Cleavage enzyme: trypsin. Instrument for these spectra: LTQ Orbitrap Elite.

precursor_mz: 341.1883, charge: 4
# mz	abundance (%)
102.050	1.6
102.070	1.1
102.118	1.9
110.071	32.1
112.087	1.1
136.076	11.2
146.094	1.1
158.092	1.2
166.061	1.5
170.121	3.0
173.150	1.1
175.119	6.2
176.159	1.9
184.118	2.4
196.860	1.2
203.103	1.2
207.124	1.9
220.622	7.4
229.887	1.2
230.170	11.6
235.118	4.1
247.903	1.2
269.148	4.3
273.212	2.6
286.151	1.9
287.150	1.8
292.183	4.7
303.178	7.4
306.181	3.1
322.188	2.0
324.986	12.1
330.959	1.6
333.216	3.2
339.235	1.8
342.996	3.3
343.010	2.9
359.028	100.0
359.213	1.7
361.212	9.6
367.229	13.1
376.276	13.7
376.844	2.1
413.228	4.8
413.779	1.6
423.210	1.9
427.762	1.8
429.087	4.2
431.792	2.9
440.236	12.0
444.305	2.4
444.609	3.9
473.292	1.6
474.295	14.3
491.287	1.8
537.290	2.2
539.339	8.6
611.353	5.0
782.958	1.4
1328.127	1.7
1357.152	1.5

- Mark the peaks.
  110.071 imm H
474.295 b2
440.236 y3
230.170 tag ion
361.212 b1
303.178 y2
220.622 y3²⁺
175.119 y1
611.353 b3
413.228 b5²⁺
269.148 y4²⁺
333.216 a1
306.181 b3²⁺
537.290 y4
286.151 y2-NH3
423.210 y3-NH3
158.092 y1-NH3
112.087 imm R-NH3

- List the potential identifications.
  [+229.1629]-MLHVDPHQR (0.99)

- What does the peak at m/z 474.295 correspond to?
  m/z 474.295, ion b2, the first 2 residues (ML), charge 1+.

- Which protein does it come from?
  Ribosomal protein S6 kinase alpha-1 (Rps6ka1, Q63531), residues 655 to 663; the same sequence is also encoded elsewhere (other genes: 1).

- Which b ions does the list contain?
  b1, b2, b3 and b5.

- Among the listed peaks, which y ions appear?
  y1, y2, y3 and y4.